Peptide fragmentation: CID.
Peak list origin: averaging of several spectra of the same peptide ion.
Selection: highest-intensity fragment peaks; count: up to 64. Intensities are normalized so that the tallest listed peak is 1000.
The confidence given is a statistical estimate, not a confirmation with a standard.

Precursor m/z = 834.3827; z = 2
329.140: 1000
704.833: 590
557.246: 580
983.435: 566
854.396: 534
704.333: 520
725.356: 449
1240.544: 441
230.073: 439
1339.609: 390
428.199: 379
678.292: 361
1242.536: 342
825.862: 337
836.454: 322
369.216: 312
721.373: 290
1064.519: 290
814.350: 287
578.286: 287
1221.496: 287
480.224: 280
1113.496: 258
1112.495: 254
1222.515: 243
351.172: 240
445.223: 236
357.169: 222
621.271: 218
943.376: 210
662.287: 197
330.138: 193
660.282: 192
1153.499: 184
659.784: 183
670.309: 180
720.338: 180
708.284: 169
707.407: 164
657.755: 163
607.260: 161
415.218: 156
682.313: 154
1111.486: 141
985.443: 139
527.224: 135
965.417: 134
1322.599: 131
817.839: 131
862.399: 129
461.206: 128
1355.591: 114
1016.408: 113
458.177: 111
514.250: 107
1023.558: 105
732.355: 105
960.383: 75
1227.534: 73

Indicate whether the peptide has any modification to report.
Reportable modification: yes; oxidation on M13.

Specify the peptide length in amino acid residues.
14 residues in total.

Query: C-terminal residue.
The residue is lysine (K).

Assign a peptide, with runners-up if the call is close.
NDVVEQEEFVQGM[Oxidation]K (confident, 99%)

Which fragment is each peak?
329.140	b3
557.246	b5
983.435	y8
854.396	y7
725.356	y6
1240.544	y10
230.073	b2
1339.609	y11
428.199	b4
825.862	prec-NH3²⁺
814.350	b7
578.286	y5
1222.515	y10-H2O
351.172	y3
357.169	int VEQ
943.376	b8
330.138	b3 iso1
670.309	y11²⁺
415.218	y4-CH4SO
1111.486	y9
965.417	y8-H2O
1322.599	y11-NH3
461.206	y4-H2O

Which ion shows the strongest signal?
m/z 329.140 is identified as b3, representing the first 3 residues (NDV), charge 1+.

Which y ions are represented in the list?
y3, y5, y6, y7, y8, y9, y10 and y11.

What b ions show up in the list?
b2, b3, b4, b5, b7 and b8.

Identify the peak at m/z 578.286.
The signal at m/z 578.286 corresponds to y5, namely the last 5 residues (VQGMK), charge 1+.